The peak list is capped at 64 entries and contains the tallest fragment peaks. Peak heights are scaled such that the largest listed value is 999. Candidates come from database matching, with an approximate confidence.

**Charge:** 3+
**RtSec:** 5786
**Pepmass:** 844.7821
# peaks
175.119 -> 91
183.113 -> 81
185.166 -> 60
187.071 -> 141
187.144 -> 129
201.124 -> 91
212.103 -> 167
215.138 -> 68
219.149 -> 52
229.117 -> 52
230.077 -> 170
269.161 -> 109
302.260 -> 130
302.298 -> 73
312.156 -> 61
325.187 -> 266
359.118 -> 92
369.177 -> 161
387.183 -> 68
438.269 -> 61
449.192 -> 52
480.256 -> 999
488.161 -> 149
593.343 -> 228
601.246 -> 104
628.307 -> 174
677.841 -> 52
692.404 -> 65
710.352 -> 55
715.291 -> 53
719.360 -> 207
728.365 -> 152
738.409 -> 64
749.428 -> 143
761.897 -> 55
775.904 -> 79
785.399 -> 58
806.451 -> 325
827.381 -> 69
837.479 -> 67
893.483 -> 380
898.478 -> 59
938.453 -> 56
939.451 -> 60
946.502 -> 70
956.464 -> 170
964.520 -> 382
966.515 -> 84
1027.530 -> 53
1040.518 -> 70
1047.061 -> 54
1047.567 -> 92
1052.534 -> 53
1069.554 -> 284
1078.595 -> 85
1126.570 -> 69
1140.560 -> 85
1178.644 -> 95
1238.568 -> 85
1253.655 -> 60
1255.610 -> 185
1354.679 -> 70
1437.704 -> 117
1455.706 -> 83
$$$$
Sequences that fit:
#1 NDEELNKLLGEVTIASGGVLPNIH 0.99
Chemical formula: C110H182N30O38
Calculated monoisotopic mass: 2531.3231 Da
Precursor mass error: +0.5 ppm
Cleavages seen: 19 of 23
Termini: one end was not made by the enzyme
Order not fixed by the main ion series: N1-D2, K7-L8, P21-N22, I23-H24
What each peak is: 183.11 -> VT-H2O internal; 187.07 -> GE internal; 187.14 -> TI-CO internal; 201.12 -> VT internal; 212.10 -> PN internal; 215.14 -> TI internal; 229.12 -> EV internal; 230.08 -> b2; 269.16 -> y2; 325.19 -> LPN internal; 359.12 -> b3; 387.18 -> GEVT internal; 438.27 -> LPNI internal; 480.26 -> y4; 488.16 -> b4; 593.34 -> y5; 601.25 -> b5; 628.31 -> b11++; 677.84 -> b12++; 692.40 -> y6; 715.29 -> b6; 719.36 -> b13-H2O++; 728.37 -> b13++; 749.43 -> y7; 775.90 -> b14-H2O++; 806.45 -> y8; 893.48 -> y9; 938.45 -> b8-H2O; 939.45 -> b8-NH3; 946.50 -> y10-H2O; 956.46 -> b8; 964.52 -> y10; 1052.53 -> b9-NH3; 1069.55 -> b9; 1078.60 -> y21-H2O++; 1126.57 -> b10; 1178.64 -> y12; 1238.57 -> b11-NH3; 1255.61 -> b11; 1354.68 -> b12; 1437.70 -> b13-H2O; 1455.71 -> b13

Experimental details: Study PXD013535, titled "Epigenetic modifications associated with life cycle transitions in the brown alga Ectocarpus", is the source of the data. In terms of species, the sample is from Ectocarpus siliculosus. Sample details: strain: Ec32; material: histones from isolated nuclei; extract: acid-extracted histones, SDS-PAGE gel band, protease digest. Peptides were produced with trypsin as the protease. These are HCD spectra acquired on Q Exactive HF-X.